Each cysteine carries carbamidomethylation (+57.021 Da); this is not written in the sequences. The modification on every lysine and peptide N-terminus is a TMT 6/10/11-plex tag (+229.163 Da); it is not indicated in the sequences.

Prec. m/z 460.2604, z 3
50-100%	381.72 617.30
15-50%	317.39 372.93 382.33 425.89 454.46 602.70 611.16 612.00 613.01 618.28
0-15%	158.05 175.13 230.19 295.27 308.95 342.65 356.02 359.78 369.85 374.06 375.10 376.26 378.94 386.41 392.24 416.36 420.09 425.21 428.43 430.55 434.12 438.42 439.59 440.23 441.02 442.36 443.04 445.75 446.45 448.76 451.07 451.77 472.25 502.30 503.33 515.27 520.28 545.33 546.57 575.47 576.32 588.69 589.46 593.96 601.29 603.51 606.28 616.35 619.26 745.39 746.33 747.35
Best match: GSQDETKR
Estimated probability: 0.99
Modifications: only the fixed ones | Elemental formula: C51[13C]8H101N15[15N]2O20 | Intensity explained: 47% | Protein: Long-chain fatty acid transport protein 5 (Slc27a5, Q9ES38) | Residues: 510-517 | Taxon: Rattus norvegicus | Measured neutral mass: 1377.759 Da
Fragment matches: 175.13 y1 | 317.39 y3 2+ | 372.93 y4-H2O 2+ | 381.72 y4 2+ | 454.46 precursor-H2O 3+ | 502.30 b3 | 602.70 b7 2+ | 616.35 y3-NH3 | 617.30 b4 | 618.28 b4 M+1 | 746.33 b5 | 747.35 b5 M+1

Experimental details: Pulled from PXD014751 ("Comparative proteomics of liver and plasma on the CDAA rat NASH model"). This sample is of Rattus norvegicus origin. The sample: strain: Han Wistar (RjHan:WI); time: 12 weeks on diet; diet: CDAA and CSAA animals mixed in one TMT plex. Digestion enzyme: trypsin. Peptides were fragmented with CID and the spectra were recorded on Orbitrap Fusion Lumos. The fragment scans are low resolution (about ±0.5 m/z).